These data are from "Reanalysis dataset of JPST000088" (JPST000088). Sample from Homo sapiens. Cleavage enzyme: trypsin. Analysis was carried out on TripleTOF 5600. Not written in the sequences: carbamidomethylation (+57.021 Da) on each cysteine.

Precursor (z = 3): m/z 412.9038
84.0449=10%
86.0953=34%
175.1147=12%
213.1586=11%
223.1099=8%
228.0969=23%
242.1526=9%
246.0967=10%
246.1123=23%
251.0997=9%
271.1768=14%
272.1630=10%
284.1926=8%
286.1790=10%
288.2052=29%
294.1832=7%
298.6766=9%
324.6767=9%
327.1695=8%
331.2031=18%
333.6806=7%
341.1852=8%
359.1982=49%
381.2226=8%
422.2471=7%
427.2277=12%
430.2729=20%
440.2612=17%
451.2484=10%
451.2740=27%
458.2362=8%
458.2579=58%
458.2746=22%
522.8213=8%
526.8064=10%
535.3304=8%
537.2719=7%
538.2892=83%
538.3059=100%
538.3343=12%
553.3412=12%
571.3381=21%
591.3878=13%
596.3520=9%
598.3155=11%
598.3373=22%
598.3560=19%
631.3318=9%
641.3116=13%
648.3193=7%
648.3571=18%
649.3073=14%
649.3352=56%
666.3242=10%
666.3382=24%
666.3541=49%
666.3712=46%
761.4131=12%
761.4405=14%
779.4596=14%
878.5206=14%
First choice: SSALVIQSYIR, probability 0.99
Modified residues: none | Elemental formula: C55H93N15O17 | Calculated mass: 1235.6874 Da | Error: +1.8 ppm | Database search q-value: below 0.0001 | Neutral mass: 1235.690 Da | Order taken from the database: S1-A3, I10-R11
Fragment ions:
imm. Q-NH3 84.0449
imm. L/I 86.0953
b3-H2O 228.0969
int. IQ 242.1526
b3 246.1123
y2-NH3 271.1768
int. SAL 272.1630
y2 288.2052
y5-H2O++ 324.6767
a4 331.2031
y5++ 333.6806
b4-H2O 341.1852
b4 359.1982
y6-H2O++ 381.2226
a5 430.2729
b5-H2O 440.2612
y3 451.2740
b5 458.2579
y9-H2O++ 522.8213
y4 538.3059
b6-H2O 553.3412
b6 571.3381
y5-H2O 648.3571
y5-NH3 649.3352
y5 666.3541
y6-H2O 761.4405
y6 779.4596
y7 878.5206